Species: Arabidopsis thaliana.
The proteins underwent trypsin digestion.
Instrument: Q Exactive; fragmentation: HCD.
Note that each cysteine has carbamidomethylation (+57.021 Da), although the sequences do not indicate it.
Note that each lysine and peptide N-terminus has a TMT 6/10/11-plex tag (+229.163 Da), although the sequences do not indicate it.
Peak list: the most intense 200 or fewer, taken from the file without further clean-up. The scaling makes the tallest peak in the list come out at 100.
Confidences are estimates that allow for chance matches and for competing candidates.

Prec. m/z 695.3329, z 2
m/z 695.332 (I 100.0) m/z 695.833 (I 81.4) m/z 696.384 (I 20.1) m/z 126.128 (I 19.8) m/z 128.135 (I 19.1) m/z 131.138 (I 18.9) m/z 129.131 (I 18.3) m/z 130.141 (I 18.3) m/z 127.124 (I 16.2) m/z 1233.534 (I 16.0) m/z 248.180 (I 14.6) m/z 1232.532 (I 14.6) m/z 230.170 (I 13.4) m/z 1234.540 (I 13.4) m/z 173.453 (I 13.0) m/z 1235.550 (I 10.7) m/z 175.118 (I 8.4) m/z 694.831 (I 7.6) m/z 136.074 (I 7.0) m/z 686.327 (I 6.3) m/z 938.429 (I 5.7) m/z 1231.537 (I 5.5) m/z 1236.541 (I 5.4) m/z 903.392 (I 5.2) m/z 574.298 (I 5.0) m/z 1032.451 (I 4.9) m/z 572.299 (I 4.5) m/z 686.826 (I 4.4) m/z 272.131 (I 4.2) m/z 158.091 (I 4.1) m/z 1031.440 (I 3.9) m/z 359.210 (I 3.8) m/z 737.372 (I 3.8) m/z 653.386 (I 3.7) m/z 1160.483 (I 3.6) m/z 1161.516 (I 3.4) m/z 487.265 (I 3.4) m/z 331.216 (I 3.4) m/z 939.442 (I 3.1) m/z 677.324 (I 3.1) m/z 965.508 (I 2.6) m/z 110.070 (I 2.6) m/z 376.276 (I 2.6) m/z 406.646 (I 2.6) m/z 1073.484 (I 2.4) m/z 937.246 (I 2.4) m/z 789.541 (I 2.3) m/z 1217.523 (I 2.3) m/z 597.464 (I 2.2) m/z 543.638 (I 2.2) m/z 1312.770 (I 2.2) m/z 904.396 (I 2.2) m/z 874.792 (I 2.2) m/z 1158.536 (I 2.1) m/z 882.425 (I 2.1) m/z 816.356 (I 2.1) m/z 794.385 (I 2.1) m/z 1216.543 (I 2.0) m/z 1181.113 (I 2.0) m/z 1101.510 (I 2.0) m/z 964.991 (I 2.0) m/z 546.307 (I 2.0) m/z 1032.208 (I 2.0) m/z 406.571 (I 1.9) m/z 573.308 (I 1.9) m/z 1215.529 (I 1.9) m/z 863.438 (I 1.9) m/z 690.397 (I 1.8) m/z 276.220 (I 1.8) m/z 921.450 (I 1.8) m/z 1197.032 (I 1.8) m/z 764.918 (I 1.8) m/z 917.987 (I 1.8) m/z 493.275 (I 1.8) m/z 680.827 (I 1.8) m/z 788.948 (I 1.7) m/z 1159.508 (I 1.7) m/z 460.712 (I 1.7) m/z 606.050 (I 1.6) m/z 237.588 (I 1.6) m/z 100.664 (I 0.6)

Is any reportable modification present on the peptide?
No.

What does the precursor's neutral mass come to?
First m/z − 1.00728, then × 2: 1388.651 Da.

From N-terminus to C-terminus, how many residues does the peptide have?
Residues: 11.

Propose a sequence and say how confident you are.
EQSYGSGYGGR
Confidence: 99%
Alternative assignments: none close

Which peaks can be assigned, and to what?
- 126.128: reporter ion
- 127.124: reporter ion
- 128.135: reporter ion
- 129.131: reporter ion
- 130.141: reporter ion
- 131.138: reporter ion
- 136.074: immonium Y
- 158.091: y1-NH3
- 175.118: y1
- 230.170: tag ion
- 272.131: y3-NH3
- 331.216: a1
- 359.210: b1
- 487.265: b2
- 546.307: a3
- 574.298: b3
- 686.327: precursor-H2O^2
- 686.826: precursor-H2O^2+i
- 695.332: precursor^2
- 695.833: precursor^2+i
- 737.372: b4
- 794.385: b5
- 816.356: y8
- 903.392: y9
- 904.396: y9+i
- 938.429: b7
- 1031.440: y10
- 1032.451: y10+i
- 1101.510: b8
- 1158.536: b9
- 1215.529: b10

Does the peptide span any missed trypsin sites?
None were missed.

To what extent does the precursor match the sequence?
By calculation the m/z is 695.3334, which means an error of -0.8 ppm.